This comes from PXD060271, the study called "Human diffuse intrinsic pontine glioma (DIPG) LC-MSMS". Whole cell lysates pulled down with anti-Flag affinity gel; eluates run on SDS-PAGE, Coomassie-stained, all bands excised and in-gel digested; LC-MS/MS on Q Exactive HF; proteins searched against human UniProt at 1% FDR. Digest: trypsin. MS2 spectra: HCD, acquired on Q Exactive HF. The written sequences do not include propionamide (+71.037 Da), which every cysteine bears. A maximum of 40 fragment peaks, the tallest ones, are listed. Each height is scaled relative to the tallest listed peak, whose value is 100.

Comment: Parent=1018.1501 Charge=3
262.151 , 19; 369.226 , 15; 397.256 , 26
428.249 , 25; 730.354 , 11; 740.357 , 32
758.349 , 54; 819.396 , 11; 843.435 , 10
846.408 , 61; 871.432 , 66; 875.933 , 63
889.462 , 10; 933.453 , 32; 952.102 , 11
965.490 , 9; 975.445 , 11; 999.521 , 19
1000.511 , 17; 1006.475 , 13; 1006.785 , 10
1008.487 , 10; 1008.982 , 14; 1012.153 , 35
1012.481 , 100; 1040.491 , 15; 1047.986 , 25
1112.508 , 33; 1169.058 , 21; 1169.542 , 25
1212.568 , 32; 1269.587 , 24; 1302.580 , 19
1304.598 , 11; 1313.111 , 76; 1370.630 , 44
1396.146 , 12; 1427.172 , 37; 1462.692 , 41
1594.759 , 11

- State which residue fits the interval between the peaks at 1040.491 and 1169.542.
  The observed gap, 129.051, agrees with the residue mass of glutamate (E), 129.043.

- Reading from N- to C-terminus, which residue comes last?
  R, that is, arginine.

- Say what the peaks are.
  1012.481 (prec-NH3^3+) | 1313.111 (y24^2+) | 875.933 (y16^2+) | 1370.630 (y25^2+) | 1462.692 (y27^2+) | 1427.172 (y26^2+) | 1012.153 (prec-H2O^3+) | 1112.508 (y20^2+) | 1212.568 (y22^2+) | 933.453 (y17^2+) | 740.357 (y13^2+) | 1169.542 (y10) | 1047.986 (y19^2+) | 428.249 (b4) | 1269.587 (y23^2+) | 1169.058 (y21^2+) | 1302.580 (b12) | 262.151 (y2) | 1040.491 (y9) | 1396.146 (b26^2+) | 1304.598 (y24-NH3^2+) | 819.396 (y15^2+)

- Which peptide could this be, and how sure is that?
  1. KALDSNSLENDDLSAPGREPGHFNPESR - 0.99

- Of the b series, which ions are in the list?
  b4, b12 and b26.

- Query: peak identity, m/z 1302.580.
  The signal at m/z 1302.580 is annotated b12: the first 12 residues (KALDSNSLENDD), charge 1+.

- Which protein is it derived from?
  Leucine-rich repeat flightless-interacting protein 1 (LRRFIP1, Q32MZ4), residues 762 to 789.